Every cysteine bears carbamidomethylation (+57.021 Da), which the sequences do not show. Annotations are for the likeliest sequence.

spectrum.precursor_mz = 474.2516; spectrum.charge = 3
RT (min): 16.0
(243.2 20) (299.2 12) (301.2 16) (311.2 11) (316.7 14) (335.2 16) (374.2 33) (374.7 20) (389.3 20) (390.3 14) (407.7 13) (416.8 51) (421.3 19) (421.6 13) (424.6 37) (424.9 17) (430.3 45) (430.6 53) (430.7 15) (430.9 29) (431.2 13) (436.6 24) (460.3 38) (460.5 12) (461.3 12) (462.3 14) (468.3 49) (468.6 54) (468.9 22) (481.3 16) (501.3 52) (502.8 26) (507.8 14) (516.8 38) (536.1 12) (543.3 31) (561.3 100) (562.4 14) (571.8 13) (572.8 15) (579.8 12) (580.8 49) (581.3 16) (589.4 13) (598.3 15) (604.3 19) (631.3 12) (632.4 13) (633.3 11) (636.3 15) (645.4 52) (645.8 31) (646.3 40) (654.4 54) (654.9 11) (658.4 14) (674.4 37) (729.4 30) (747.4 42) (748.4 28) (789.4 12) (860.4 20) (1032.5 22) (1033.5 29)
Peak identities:
389.3 y(3) +KEL
460.3 y(4) +A
561.3 y(5) +T
674.4 y(6) +L
789.4 y(7) +D
589.4 y(10)^2+ +EKM
501.3 b(4)
632.4 b(5) +M
316.7 b(5)^2+
747.4 b(6) +D
374.2 b(6)^2+
860.4 b(7) +L
481.3 b(8)^2+ +T
1032.5 b(9) +A
516.8 b(9)^2+
580.8 b(10)^2+ +K
645.4 b(11)^2+ +E
243.2 y(2)-H2O
729.4 b(6)-H2O
507.8 b(9)-H2O^2+
571.8 b(10)-H2O^2+
636.3 b(11)-H2O^2+
604.3 a(5)
430.6 b(7)^2+ or b(11)^3+
468.6 parent-H2O^3+
562.4 y(5) iso1
Assignment: SREKMDLTAKEL (prob. 99%)
Molecular formula: C59H105N17O21S; Explained intensity: 49%; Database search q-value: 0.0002; Source protein: Malate dehydrogenase, cytoplasmic (MDH1, P40925); Species: Homo sapiens; Neutral mass: 1419.733 Da

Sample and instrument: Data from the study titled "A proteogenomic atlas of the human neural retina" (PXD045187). The sample under study is from Homo sapiens. Recorded for this sample: material: neural retina; clinical group: healthy (no visual impairment). The digestion used chymotrypsin. Recorded on timsTOF Pro 2. Expect fragment mass errors of up to 0.5 m/z.